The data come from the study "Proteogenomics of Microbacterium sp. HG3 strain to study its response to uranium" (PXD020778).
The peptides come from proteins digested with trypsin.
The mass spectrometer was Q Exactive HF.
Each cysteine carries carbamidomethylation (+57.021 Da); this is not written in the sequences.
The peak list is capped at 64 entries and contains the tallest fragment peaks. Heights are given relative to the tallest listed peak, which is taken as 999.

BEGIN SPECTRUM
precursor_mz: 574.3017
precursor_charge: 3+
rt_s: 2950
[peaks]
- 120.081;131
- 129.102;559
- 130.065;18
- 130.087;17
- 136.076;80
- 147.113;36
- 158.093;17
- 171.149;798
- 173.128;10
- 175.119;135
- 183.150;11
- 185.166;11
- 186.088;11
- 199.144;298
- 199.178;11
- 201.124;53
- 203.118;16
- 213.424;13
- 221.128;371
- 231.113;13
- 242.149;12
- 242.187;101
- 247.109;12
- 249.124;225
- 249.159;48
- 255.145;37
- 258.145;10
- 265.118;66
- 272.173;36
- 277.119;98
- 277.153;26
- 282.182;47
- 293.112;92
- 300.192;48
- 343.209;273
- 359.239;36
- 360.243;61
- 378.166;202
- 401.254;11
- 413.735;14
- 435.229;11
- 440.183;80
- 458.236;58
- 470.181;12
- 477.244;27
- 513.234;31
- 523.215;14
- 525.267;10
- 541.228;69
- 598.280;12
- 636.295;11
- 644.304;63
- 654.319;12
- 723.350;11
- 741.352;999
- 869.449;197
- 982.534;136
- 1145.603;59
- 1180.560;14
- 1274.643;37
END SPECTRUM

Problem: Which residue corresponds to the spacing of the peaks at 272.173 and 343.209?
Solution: gap=71.036; residue=alanine (A); residue mass=71.037

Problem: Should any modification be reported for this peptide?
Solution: Nope.

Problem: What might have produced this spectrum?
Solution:
- VVTFEYLKPGEDAPR | 99%

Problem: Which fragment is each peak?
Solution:
  175.119 y1
  272.173 y2
  343.209 y3
  458.236 y4
  644.304 y6
  741.352 y7
  869.449 y8
  435.229 y8(2+)
  982.534 y9
  1145.603 y10
  1274.643 y11
  199.144 b2
  300.192 b3
  158.093 y1-NH3
  255.145 y2-NH3
  723.350 y7-H2O
  282.182 b3-H2O
  171.149 a2
  173.128 int. VT-CO
  201.124 int. VT
  221.128 int. TF-CO
  231.113 int. TF-H2O
  242.187 int. LK
  249.124 int. TF
  249.159 int. YL-CO
  265.118 int. EY-CO
  277.119 int. FE
  277.153 int. YL
  293.112 int. EY
  378.166 int. TFE
  440.183 int. FEY
  541.228 int. TFEY
  120.081 immonium F
  136.076 immonium Y

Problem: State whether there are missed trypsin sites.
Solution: None present.